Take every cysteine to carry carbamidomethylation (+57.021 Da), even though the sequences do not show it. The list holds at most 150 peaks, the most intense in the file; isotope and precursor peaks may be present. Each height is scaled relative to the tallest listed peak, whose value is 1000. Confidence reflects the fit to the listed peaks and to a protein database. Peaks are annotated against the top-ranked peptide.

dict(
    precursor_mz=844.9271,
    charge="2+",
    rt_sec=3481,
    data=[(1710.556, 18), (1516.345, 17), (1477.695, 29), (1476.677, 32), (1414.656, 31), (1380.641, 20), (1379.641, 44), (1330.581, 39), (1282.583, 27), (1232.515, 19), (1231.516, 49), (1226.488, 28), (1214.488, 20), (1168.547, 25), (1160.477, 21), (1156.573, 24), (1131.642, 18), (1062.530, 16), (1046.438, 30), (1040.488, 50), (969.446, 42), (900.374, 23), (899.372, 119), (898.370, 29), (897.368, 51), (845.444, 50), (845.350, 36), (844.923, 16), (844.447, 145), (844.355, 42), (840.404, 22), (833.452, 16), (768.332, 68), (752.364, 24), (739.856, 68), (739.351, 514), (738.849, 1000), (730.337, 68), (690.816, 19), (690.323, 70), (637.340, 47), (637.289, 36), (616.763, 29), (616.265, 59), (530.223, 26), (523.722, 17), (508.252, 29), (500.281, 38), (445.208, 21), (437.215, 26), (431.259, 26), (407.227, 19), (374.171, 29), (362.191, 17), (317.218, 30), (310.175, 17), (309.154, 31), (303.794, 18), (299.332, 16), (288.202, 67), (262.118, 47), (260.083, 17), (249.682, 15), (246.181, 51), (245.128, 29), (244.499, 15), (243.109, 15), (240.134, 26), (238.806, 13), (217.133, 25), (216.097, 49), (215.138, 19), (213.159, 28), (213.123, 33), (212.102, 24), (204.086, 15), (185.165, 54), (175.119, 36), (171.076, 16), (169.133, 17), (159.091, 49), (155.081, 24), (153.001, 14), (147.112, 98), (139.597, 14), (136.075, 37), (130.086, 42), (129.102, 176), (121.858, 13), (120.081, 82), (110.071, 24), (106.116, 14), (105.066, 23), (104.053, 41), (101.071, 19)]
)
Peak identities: {"147.112": "y1+ +K", "246.181": "y2+ +V", "317.218": "y3+ +A", "431.259": "y4+ +N", "840.404": "y7+ +MMF", "969.446": "y8+ +E", "1040.488": "y9+ +A", "1168.547": "y10+ +Q", "1282.583": "y11+ +N", "1379.641": "y12+ +P", "690.323": "y12++", "738.849": "y13++ +P", "213.159": "b2+ +IV", "129.102": "y1-H2O+", "130.086": "y1-NH3+", "730.337": "y13-NH3++", "185.165": "a2+", "844.923": "p++", "212.102": "internal-PN", "243.109": "internal-NQ", "262.118": "internal-FN", "309.154": "internal-PPN", "437.215": "internal-PPNQ", "508.252": "internal-PPNQA", "637.289": "internal-PPNQAE", "101.071": "Q immonium", "104.053": "M immonium", "120.081": "F immonium", "739.351": "y13++ M+1", "739.856": "y13++ M+2", "1380.641": "y12+ M+1"}
Call: IVPPNQAEMMFNAVK
Probability correct: 99%
Runners-up: none
Modified residues: none; Chemical formula: C75H121N19O21S2; Calculated monoisotopic mass: 1687.8426 Da; Precursor mass error: -1.7 ppm; Explained intensity: 59%; Cleavages seen: 11 of 14; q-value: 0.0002; Source protein: Uncharacterized protein LOC116297910 (LOC116297910, A0A6P8I3Q6); Observed mass: 1687.840 Da; Order taken from the database: I1-V2, M9-F11
Probably mixed in: SQKPFEAMTVEEYLQDHPDLR, 3+, precursor 845.07. Ions: y1+ 175.119, b2+ 216.097, y2+ 288.202, y4+ 500.281, y5+ 637.340, y6+ 752.364, y9+ 1156.573, y11+ 1414.656

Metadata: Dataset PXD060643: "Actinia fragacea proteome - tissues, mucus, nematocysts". Sample source (organism): Actinia fragacea. Sample conditions: extract: SDT buffer protein extract, trypsin digest. The sample was digested using trypsin. MS instrument: Q Exactive HF.